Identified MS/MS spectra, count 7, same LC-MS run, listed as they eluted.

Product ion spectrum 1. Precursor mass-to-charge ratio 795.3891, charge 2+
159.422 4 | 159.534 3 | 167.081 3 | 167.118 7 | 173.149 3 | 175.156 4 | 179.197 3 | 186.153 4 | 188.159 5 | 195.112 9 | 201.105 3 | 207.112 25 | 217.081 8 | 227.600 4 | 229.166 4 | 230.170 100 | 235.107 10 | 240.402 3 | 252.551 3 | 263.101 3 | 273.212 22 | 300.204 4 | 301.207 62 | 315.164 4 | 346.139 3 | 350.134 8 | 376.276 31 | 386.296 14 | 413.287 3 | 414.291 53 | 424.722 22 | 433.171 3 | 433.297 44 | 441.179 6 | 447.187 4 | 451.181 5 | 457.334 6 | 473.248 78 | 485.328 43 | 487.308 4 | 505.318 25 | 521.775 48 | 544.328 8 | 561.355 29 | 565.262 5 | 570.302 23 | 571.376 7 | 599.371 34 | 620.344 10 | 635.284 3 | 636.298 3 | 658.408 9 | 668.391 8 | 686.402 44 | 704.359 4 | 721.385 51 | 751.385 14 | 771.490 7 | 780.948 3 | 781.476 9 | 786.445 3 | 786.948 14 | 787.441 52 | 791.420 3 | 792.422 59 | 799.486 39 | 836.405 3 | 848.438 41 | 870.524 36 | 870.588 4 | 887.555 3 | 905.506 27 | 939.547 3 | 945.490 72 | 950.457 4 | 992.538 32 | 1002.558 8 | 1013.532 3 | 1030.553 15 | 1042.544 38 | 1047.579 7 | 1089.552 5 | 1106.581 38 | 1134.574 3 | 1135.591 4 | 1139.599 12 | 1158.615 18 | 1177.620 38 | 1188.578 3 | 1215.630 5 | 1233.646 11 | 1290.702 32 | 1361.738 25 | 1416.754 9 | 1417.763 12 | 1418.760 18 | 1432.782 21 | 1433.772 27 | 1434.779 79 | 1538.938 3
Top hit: SFDTPPPPMDEK[TMT6plex] (prob. 99%)
Modifications: a TMT 6/10/11-plex tag on K12
Residues whose order the peaks leave open: S1-F2
Fragment matches: 230.170 cleaved tag, 473.248 y6^2+, 945.490 y6, 521.775 y7^2+, 848.438 y5, 1042.544 y7, 376.276 y1, 505.318 y2, 207.112 a2, 570.302 y8^2+, 751.385 y4, 1139.599 y8, 620.344 y3, 235.107 b2, 350.134 b3, 441.179 internal PPMD, 451.181 b4, 487.308 y2-H2O, 433.171 b4-H2O, 635.284 internal PPPPMD

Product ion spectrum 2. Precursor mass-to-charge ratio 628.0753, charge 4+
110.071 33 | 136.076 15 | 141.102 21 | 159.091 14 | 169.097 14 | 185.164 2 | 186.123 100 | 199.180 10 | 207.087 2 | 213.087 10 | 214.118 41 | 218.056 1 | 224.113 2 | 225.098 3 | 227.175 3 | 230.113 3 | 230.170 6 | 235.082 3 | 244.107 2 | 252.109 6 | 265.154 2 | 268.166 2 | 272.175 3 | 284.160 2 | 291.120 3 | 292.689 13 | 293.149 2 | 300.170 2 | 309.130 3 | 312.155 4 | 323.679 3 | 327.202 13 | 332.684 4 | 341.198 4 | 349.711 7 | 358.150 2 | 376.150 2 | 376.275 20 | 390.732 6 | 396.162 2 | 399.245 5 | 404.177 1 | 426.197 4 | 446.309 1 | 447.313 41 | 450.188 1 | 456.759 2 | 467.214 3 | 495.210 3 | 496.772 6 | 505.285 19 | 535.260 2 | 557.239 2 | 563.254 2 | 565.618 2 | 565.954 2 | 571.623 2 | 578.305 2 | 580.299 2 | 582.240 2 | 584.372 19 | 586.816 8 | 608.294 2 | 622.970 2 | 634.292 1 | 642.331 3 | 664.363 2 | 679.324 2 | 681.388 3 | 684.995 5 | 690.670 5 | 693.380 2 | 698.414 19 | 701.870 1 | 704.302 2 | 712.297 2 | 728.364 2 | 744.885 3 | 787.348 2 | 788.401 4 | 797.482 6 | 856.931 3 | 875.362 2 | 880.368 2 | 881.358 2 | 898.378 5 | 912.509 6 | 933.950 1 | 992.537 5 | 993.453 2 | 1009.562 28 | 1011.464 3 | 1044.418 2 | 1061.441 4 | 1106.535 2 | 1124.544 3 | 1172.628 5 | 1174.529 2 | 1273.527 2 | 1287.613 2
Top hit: NVIIWGNHSSTQYPDVNHAK[TMT6plex] (prob. 99%)
Modifications: a TMT 6/10/11-plex tag on K20
Residues whose order the peaks leave open: N1-V2, W5-N7, S10-Q12
Fragment matches: 186.123 a2, 447.313 y2, 214.118 b2, 110.071 imm(H), 1009.562 y7, 376.275 y1, 505.285 y7^2+, 584.372 y3, 698.414 y4, 136.076 imm(Y), 159.091 imm(W), 292.689 y3^2+, 327.202 b3, 199.180 internal II-CO, 213.087 internal PD, 586.816 y8^2+, 349.711 y4^2+, 797.482 y5, 230.170 cleaved tag, 496.772 y7-NH3^2+, 390.732 y5-NH3^2+, 252.109 internal NH, 912.509 y6, 690.670 y16^3+, 399.245 y5^2+, 1172.628 y8, 992.537 y7-NH3, 341.198 y4-NH3^2+, 788.401 y12^2+, 426.197 internal PDVN, 312.155 internal PDV, 681.388 y4-NH3, 309.130 internal GNH, 495.210 internal WGNH, 225.098 internal HS, 227.175 internal II, 230.113 internal TQ, 744.885 y11^2+, 856.931 y13^2+, 642.331 y9-NH3^2+, 272.175 internal IW-CO, 376.150 internal YPD, 728.364 y17^3+, 571.623 y13^3+, 300.170 internal IW, 224.113 internal NH-CO, 396.162 internal GNHS, 207.087 internal HS-H2O, 244.107 internal WG, 358.150 internal WGN, 578.305 y8-NH3^2+, 563.254 internal PDVNH, 456.759 y6^2+, 933.950 y15-NH3^2+, 634.292 internal PDVNHA, 404.177 internal SSTQ

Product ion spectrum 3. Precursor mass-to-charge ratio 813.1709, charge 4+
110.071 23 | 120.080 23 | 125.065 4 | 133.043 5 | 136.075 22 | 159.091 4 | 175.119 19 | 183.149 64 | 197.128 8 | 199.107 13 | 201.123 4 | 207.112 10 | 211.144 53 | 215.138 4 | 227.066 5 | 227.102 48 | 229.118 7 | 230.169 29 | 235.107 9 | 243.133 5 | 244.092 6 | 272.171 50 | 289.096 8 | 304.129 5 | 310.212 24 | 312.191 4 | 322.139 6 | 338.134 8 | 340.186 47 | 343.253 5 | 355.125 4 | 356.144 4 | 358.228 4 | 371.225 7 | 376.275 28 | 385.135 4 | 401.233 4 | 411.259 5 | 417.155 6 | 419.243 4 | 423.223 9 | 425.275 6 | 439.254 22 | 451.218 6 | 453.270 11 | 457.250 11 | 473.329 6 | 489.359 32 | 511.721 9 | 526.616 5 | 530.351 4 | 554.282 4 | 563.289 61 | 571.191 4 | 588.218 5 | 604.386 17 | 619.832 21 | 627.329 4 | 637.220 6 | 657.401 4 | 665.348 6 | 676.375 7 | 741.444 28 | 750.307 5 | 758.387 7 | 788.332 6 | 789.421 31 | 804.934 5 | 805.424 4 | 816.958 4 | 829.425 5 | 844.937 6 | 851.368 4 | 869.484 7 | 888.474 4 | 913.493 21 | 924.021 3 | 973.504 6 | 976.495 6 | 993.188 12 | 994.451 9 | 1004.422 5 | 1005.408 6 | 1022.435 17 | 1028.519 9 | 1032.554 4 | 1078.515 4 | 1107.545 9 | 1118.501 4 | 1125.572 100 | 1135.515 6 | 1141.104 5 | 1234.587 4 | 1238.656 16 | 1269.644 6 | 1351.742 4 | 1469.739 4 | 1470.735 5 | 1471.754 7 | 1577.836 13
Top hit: YASIC[Carbamidomethyl]QQNGIVPIVEPEILPDGDHDLK[TMT6plex] (prob. 99%)
Modifications: carbamidomethylation on C5 and a TMT 6/10/11-plex tag on K27
Residues whose order the peaks leave open: Y1-A2, I4-Q7, N8-G9, P12-E15, P16-E17, G22-D23
Fragment matches: 1125.572 y8, 183.149 internal PI-CO, 563.289 y8^2+, 211.144 internal PI, 227.102 internal EP, 340.186 internal PEI, 489.359 y2, 789.421 y12^2+, 230.169 cleaved tag, 741.444 y4, 376.275 y1, 310.212 internal IVP, 110.071 imm(H), 136.075 imm(Y), 439.254 internal PIVE, 913.493 y6, 619.832 y9^2+, 1022.435 b9, 604.386 y3, 1238.656 y9, 199.107 internal EP-CO, 1577.836 y12, 453.270 internal PEIL, 457.250 y6^2+, 207.112 a2, 235.107 b2, 1028.519 y7, 197.128 internal VP, 338.134 internal EPE-H2O, 289.096 internal C[Carbamidomethyl]Q, 229.118 internal VE, 676.375 y10^2+, 371.225 y4^2+, 637.220 internal PDGDHD, 417.155 internal C[Carbamidomethyl]QQ, 322.139 b3, 665.348 internal PIVEPE, 844.937 y13-H2O^2+, 1005.408 b9-NH3, 1135.515 b10, 243.133 internal EI, 133.043 imm(C(cam)), 526.616 y12^3+, 1004.422 b9-H2O, 304.129 b3-H2O, 554.282 y8-H2O^2+, 1351.742 y10, 201.123 internal SI, 385.135 internal PDGD, 356.144 internal EPE, 851.368 b7, 1234.587 b11, 215.138 internal EI-CO, 1118.501 b10-NH3

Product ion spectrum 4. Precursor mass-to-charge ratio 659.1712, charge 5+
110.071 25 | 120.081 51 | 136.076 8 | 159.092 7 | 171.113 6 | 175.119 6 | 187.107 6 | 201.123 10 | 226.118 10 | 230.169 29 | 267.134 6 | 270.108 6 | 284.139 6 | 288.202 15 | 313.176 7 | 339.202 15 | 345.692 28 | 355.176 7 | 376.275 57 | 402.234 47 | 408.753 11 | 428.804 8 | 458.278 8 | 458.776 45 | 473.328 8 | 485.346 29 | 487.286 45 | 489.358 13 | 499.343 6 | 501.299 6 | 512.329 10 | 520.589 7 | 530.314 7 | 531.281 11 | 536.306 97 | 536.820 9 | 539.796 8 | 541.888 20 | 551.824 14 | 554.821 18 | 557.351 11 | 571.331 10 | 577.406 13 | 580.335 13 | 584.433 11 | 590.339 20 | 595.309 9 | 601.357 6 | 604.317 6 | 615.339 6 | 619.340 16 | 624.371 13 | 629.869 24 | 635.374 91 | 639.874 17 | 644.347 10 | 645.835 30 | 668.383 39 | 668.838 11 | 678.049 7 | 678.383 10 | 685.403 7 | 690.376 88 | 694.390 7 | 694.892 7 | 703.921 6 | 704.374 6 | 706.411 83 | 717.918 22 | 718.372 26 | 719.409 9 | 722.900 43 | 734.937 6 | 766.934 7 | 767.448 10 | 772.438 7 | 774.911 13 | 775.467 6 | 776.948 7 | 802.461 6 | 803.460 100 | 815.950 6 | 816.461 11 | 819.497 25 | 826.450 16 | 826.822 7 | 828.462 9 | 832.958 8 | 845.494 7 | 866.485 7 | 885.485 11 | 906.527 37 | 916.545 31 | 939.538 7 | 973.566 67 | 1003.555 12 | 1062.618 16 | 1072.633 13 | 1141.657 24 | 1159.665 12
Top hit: [TMT6plex]-FGANAILGVSLAVC[Carbamidomethyl]K[TMT6plex]AGAAERDLPLYR as its M+1 isotope (prob. 90%)
Modifications: a TMT 6/10/11-plex tag on the N-terminus, carbamidomethylation on C14 and a TMT 6/10/11-plex tag on K15
Residues whose order the peaks leave open: F1-N4, L11-Y26
Fragment matches: 803.460 b6, 690.376 b5, 973.566 b8, 120.081 imm(F), 487.286 b3-H2O, 916.545 b7, 230.169 cleaved tag, 1141.657 b10-H2O, 619.340 b4, 1072.633 b9, 1159.665 b10, 136.076 imm(Y), 175.119 y1, 775.467 a6

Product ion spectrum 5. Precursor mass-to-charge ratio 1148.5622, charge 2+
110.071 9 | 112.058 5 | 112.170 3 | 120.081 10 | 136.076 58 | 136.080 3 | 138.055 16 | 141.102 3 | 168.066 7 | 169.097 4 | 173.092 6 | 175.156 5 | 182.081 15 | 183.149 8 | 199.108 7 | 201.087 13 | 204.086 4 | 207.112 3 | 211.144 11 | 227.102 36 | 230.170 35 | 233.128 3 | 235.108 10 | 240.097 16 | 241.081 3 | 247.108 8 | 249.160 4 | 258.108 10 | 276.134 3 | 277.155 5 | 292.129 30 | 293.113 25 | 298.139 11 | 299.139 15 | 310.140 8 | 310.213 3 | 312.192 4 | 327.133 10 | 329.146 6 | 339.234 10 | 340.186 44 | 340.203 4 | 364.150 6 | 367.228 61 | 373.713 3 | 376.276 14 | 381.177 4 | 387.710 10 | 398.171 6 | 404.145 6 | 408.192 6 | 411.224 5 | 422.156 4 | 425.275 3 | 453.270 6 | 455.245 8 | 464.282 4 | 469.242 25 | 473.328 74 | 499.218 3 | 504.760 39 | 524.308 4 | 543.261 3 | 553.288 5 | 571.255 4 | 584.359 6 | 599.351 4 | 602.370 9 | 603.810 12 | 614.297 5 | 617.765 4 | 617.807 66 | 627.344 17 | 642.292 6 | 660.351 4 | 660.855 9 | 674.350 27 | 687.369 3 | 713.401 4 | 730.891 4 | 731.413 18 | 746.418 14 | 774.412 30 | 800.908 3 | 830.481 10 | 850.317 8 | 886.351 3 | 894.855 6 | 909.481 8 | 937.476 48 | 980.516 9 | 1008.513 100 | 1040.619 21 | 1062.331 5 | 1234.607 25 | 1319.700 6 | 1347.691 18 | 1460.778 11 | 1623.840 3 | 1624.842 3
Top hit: [TMT6plex]-HPYFYAPELLYYAEQY (prob. 99%)
Modifications: a TMT 6/10/11-plex tag on the N-terminus
Specificity: one end was not made by the enzyme
Residues whose order the peaks leave open: P7-E8, Y12-E14
Fragment matches: 1008.513 b6, 617.807 b8^2+, 367.228 b1, 136.076 imm(Y), 937.476 b5, 340.186 internal PEL, 227.102 internal PE, 230.170 cleaved tag, 774.412 b4, 292.129 y2-H2O, 674.350 b9^2+, 1234.607 b8, 293.113 y2-NH3, 1347.691 b9, 627.344 b3, 240.097 internal EQ-H2O, 299.139 internal YY-CO, 182.081 y1, 746.418 a4, 201.087 internal AE, 1460.778 b10, 298.139 internal APE, 327.133 internal YY, 258.108 internal EQ, 120.081 imm(F), 339.234 a1, 235.108 internal YA, 110.071 imm(H), 980.516 a6, 909.481 a5, 310.140 y2, 199.108 internal PE-CO, 173.092 internal AE-CO, 1319.700 a9, 642.292 internal PYFYA, 329.146 internal AEQ, 364.150 internal YAE, 398.171 internal YYA, 408.192 internal PYF, 453.270 internal PELL, 411.224 internal APEL, 277.155 internal LY, 730.891 b10^2+, 169.097 internal AP, 249.160 internal LY-CO, 599.351 a3, 571.255 internal PYFY, 422.156 y3-NH3, 464.282 b2, 207.112 internal YA-CO, 141.102 internal AP-CO, 1624.842 b11 isotope, 1623.840 b11

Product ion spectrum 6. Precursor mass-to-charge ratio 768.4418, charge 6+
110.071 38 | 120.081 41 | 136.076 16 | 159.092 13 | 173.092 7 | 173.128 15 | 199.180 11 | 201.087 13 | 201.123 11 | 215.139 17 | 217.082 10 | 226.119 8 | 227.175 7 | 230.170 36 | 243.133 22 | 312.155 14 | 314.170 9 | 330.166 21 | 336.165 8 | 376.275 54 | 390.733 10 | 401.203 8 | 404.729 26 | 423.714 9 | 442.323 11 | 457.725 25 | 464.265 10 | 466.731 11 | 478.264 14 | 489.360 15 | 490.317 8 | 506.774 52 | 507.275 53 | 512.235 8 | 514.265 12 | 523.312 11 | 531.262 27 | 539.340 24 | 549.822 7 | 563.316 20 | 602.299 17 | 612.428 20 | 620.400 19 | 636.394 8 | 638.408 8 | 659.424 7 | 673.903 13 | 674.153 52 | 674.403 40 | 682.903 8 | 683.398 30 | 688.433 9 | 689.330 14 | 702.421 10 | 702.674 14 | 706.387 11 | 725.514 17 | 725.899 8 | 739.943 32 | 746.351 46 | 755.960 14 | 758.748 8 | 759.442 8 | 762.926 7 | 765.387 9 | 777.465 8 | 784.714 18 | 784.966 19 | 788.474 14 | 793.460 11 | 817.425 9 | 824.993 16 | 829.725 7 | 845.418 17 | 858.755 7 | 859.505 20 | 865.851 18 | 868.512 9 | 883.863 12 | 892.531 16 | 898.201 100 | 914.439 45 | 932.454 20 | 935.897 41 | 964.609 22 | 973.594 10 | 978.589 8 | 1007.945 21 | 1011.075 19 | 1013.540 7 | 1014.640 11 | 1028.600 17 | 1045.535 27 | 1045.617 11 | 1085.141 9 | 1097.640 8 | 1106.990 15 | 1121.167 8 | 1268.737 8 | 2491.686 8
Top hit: [TMT6plex]-EGN[Deamidated]ASGVSLLEALDTILPPTRPTDK[TMT6plex]PLRLPLQDVYK[TMT6plex] (prob. 95%)
Modifications: a TMT 6/10/11-plex tag on the N-terminus, deamidation on N3, a TMT 6/10/11-plex tag on K25 and a TMT 6/10/11-plex tag on K36
Residues whose order the peaks leave open: E1-N3, L10-E11, A12-L13, D14-T15, P19-R21, P22-D24, K25-D33
Fragment matches: 898.201 y19^3+, 376.275 y1, 746.351 b6, 914.439 b8-H2O, 935.897 y20^3+, 230.170 cleaved tag, 531.262 b3, 1045.535 b9, 539.340 y2, 964.609 y12^2+, 330.166 internal LDT, 932.454 b8, 620.400 y3-H2O, 865.851 y18^3+, 845.418 b7, 602.299 b4, 136.076 imm(Y), 1106.990 y25^3+, 689.330 b5, 312.155 internal LDT-H2O, 1045.617 y23^3+, 973.594 y21^3+, 314.170 internal LEA, 817.425 a7, 1121.167 y15^2+, 638.408 y3, 777.465 y11-NH3^2+, 401.203 internal ALDT

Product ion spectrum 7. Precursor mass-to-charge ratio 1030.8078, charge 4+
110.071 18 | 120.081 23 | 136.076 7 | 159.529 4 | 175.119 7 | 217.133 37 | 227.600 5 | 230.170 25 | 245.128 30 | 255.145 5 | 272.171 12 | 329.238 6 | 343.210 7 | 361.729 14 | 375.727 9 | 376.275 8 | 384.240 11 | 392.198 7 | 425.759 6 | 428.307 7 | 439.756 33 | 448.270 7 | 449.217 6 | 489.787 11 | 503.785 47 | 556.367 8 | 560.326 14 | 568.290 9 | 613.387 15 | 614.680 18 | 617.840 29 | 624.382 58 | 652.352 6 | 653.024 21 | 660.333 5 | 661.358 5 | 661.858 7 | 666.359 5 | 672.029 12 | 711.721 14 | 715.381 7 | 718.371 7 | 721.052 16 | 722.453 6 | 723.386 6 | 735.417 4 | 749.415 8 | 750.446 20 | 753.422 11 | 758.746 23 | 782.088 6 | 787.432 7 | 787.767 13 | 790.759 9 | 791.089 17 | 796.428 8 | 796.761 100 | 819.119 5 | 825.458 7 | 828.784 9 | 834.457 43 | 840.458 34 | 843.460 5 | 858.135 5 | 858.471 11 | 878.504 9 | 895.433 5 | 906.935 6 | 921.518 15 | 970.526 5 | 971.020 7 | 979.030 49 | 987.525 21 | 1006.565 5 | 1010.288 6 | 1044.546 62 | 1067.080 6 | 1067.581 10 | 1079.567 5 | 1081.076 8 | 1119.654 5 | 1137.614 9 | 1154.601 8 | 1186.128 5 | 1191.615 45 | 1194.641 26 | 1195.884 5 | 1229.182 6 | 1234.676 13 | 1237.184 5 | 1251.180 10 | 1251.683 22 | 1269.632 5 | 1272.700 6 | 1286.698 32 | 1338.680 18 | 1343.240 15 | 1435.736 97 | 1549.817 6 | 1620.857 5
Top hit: [TMT6plex]-VVQGHQQLDSYK[TMT6plex]N[Deamidated]GFLNLALPFFGFSEPLAAPR (prob. 99%)
Modifications: a TMT 6/10/11-plex tag on the N-terminus, a TMT 6/10/11-plex tag on K12 and deamidation on N13
Residues whose order the peaks leave open: Y11-K12, P28-A30
Fragment matches: 796.761 b17^3+, 1435.736 y13, 1044.546 y10, 624.382 y6, 979.030 b13^2+, 503.785 b7^2+, 1191.615 y11, 834.457 b18^3+, 217.133 internal PF-CO, 840.458 y8, 439.756 b6^2+, 1286.698 b19^2+, 245.128 internal PF, 617.840 b9^2+, 1194.641 b17^2+, 230.170 cleaved tag, 758.746 b16^3+, 120.081 imm(F), 1251.683 b18^2+ isotope, 653.024 b13^3+, 987.525 y9, 750.446 b5, 110.071 imm(H), 614.680 b12^3+, 1338.680 y12, 721.052 b15^3+, 921.518 b12^2+, 1343.240 b20^2+, 613.387 b4, 560.326 b8^2+, 1234.676 b9, 272.171 y2, 672.029 b14^3+, 858.471 b19^3+ isotope, 753.422 y7, 1251.180 b18^2+, 878.504 b6, 375.727 b5^2+, 1137.614 b16^2+, 1081.076 b15^2+, 556.367 b3, 661.858 b10^2+ isotope, 175.119 y1, 343.210 y3, 136.076 imm(Y), 392.198 internal PFF, 428.307 b2, 971.020 b13-NH3^2+ isotope, 718.371 y13^2+, 329.238 b1, 723.386 internal DSYK[TMT6plex], 449.217 internal PFFG, 652.352 b10-H2O^2+, 722.453 a5, 255.145 y2-NH3, 661.358 b10^2+, 1119.654 b8, 858.135 b19^3+, 970.526 b13-NH3^2+, 1186.128 b17-NH3^2+, 1006.565 b7, 735.417 y7-H2O

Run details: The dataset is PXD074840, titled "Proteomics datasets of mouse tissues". The sample was taken from Mus musculus. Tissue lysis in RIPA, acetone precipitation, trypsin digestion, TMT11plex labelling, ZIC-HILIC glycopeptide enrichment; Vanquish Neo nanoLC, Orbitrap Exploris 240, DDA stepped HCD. Conditions of this sample: strain: C57BL/6N; sex: male and female mixed in TMT set. Protease for the digest: trypsin. Spectra from Orbitrap Exploris 240, fragmentation method HCD.